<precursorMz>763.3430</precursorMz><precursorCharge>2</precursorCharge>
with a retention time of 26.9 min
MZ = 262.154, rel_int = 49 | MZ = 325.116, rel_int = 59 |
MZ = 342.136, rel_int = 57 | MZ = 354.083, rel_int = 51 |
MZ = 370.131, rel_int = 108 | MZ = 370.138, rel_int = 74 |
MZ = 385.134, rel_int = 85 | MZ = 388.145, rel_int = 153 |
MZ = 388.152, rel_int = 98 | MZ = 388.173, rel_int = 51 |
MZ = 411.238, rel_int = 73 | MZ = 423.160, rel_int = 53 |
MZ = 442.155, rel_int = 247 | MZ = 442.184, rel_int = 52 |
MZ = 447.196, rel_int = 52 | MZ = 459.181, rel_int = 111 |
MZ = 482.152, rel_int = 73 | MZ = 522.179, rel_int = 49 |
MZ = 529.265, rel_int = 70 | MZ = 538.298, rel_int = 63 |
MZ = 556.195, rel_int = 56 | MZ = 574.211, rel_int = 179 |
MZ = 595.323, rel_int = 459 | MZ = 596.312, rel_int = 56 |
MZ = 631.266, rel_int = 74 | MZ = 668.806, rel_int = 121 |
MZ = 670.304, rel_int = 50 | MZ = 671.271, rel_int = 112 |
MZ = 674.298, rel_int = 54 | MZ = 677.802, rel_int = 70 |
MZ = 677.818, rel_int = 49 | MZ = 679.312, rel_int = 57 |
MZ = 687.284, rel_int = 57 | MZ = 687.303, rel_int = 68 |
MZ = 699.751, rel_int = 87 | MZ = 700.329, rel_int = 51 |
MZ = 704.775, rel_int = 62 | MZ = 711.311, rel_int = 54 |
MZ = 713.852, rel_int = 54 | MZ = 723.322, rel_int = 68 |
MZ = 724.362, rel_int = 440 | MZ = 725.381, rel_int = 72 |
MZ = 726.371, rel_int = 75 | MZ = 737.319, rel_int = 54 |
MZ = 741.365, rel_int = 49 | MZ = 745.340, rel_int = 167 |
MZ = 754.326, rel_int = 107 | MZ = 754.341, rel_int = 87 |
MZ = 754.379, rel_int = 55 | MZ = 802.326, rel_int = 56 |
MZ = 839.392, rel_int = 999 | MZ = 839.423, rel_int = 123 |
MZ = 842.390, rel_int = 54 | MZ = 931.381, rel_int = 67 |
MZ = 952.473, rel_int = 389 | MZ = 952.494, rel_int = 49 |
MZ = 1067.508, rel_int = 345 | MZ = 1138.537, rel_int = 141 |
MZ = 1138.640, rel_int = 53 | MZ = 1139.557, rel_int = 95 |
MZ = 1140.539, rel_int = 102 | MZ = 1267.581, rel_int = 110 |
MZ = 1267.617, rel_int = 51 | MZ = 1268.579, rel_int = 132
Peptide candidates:
1. NGSEADIDEGLYSR | confident
Theoretical neutral mass: 1524.6692 Da
Matched intensity: 60%
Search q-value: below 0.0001
From protein: Ubiquitin-like modifier-activating enzyme 1 (UBA1, P22314)
Position in protein: 44-57
Species: Homo sapiens
Neutral mass: 1524.671 Da
Order taken from the database: N1-G2, L11-Y12, S13-R14
Fragment annotation:
262.154,y2
538.298,y4
595.323,y5
724.362,y6
839.392,y7
952.473,y8
1067.508,y9
1138.537,y10
1267.581,y11
677.802,y12++
388.145,b4
459.181,b5
574.211,b6
687.303,b7
802.326,b8
931.381,b9
668.806,y12-H2O++
370.138,b4-H2O
442.155,b5-NH3
556.195,b6-H2O
754.341,precursor-H2O++
1268.579,y11 isotope

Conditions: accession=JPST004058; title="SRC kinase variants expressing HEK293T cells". Sample: Homo sapiens. Recorded for this sample: strain: HEK293T; material: cell lysate; extract: TiO2 phosphopeptide enrichment. Digestion enzyme: trypsin.